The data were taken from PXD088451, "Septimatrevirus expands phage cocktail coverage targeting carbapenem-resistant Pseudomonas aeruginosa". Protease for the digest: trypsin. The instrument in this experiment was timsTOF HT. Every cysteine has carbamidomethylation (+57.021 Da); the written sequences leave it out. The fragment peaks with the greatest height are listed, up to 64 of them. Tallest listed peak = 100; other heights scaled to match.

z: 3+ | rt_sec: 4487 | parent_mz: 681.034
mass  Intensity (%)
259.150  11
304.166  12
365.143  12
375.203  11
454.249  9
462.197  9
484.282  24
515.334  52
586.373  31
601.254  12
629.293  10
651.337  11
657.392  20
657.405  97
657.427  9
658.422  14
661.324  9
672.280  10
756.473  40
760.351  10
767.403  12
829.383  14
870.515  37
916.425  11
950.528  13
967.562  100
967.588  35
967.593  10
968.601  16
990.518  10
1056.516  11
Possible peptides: {"GVFANEAGLGSAPNVAAVAAVR": "90%"}
PTMs: none; Elemental formula: C89H145N27O28; Observed mass: 2040.080 Da; Stretches of unproven order: G1-F3, N5-A12, V18-R22
Marked peaks: b3 304.17 | b4 375.20 | FANE internal 462.20 | y5 515.33 | y6 586.37 | y7 657.41 | y8 756.47 | y9 870.52 | y10 967.56 | b12-H2O 1056.52